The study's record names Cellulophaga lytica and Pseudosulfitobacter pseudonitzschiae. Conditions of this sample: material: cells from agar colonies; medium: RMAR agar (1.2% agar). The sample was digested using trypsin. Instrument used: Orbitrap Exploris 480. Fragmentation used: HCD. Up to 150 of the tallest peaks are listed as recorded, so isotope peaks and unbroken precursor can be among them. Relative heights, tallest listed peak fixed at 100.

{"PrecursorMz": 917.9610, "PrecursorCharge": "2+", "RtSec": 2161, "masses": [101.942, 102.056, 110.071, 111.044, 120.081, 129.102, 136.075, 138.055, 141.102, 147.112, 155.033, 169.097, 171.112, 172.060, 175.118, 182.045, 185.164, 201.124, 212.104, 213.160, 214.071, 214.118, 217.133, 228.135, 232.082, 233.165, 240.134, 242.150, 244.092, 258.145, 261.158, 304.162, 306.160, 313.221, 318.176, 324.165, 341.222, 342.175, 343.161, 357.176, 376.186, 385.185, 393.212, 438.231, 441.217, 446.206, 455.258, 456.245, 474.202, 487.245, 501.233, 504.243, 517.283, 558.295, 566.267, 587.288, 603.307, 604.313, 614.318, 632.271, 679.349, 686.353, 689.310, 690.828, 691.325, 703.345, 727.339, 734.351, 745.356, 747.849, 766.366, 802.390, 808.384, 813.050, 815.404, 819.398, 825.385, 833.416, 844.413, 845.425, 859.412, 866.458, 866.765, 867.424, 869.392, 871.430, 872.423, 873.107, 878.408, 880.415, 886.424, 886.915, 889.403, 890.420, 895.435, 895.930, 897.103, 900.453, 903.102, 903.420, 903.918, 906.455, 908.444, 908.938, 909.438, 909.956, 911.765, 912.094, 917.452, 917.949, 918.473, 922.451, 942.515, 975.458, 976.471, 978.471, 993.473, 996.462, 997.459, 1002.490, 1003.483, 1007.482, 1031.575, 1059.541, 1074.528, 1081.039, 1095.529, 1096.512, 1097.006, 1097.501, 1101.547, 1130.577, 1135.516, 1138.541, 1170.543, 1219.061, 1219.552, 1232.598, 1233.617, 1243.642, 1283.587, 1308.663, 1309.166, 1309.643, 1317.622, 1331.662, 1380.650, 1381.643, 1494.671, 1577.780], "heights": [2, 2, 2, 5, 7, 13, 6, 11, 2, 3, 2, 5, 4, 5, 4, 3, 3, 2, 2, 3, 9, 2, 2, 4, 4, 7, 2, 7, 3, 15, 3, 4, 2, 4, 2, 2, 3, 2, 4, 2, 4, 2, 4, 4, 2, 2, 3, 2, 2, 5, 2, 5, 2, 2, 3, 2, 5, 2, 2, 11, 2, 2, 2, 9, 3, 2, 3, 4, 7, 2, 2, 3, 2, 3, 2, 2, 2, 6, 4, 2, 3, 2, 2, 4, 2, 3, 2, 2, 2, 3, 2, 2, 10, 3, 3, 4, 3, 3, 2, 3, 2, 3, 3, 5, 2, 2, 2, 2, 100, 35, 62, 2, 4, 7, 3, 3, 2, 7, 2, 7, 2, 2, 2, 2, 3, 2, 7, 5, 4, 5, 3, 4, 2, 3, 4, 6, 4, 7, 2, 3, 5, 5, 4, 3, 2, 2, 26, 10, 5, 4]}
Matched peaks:
mz,ion
175.118,y1
766.366,y6
867.424,y7
996.462,y8
1095.529,y9
1283.587,y11
1380.650,y12
690.828,y12++
1494.671,y13
747.849,y13++
171.112,b2
242.150,b3
341.222,b4
455.258,b5
978.471,y8-H2O
438.231,b5-NH3
313.221,a4
908.938,precursor-H2O++
917.949,precursor++
228.135,internal GAV
342.175,internal GAVN
102.056,immonium E
120.081,immonium F
691.325,y12++ M+1
909.438,precursor-H2O++ M+1
997.459,y8 M+1
1381.643,y12 M+1
Assignment: IGAVNPGMVETEFSEVR, 0.99
Theoretical neutral mass: 1833.8931 Da; Mass error: +7.8 ppm; Bond coverage: 10 of 16; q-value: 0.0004; From protein: Serine 3-dehydrogenase (Celly_1136, F0RFL6); Position in protein: 178-194; Taxon: Cellulophaga lytica; Stretches of unproven order: I1-G2, G7-M8, E12-V16